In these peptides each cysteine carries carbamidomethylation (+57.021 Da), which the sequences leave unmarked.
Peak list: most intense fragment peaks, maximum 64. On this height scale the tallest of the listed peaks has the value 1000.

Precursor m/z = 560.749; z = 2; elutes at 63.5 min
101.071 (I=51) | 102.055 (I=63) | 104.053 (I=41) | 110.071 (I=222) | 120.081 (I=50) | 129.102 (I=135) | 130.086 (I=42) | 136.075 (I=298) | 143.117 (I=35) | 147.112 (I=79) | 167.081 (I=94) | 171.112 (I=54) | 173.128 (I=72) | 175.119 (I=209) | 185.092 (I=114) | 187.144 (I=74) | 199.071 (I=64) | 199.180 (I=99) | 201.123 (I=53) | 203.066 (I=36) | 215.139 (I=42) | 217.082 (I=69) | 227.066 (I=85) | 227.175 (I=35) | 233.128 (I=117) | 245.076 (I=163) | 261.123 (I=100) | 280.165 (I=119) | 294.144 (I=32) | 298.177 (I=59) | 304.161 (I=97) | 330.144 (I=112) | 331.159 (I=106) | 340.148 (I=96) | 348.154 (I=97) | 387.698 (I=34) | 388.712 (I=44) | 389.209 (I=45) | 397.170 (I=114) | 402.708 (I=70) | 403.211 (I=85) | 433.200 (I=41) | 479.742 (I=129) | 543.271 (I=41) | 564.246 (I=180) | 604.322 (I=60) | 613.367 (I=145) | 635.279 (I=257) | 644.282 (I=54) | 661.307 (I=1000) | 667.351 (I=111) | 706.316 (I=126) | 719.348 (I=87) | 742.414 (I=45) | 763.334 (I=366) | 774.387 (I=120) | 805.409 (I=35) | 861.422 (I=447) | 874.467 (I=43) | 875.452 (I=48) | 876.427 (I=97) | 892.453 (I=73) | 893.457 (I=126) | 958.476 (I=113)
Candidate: EDLGAAMEER, 99%
Modified residues: none | Molecular formula: C44H73N13O19S | Explained intensity: 27% | Cleavages seen: 8 of 9 | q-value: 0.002 | Source protein: SH3 domain-containing protein (DPMN_194384, A0A9D3XYY4) | Observed mass: 1119.483 Da | Peptide ends: one end was not made by the enzyme | Residues the ladder does not order: E1-D2
Explained peaks:
175.12: y1
304.16: y2
433.20: y3
564.25: y4
635.28: y5
706.32: y6
763.33: y7
876.43: y8
245.08: b2
227.07: b2-H2O
340.15: b3-H2O
397.17: b4-H2O
102.06: a1
217.08: a2
104.05: M immonium

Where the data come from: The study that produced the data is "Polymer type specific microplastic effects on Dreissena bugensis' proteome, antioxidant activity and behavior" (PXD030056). Taxonomy: Dreissena rostriformis bugensis. Quagga mussels (Dreissena bugensis) were exposed for nine days to microplastic particles of polyamide, polyethylene terephthalate, polystyrene or polylactic acid, or to ground mussel shell as a natural particle control. Behaviour, antioxidant enzyme activity and the digestive gland proteome were compared between exposure groups. The proteins were cleaved with trypsin. Data acquired on Q Exactive HF-X.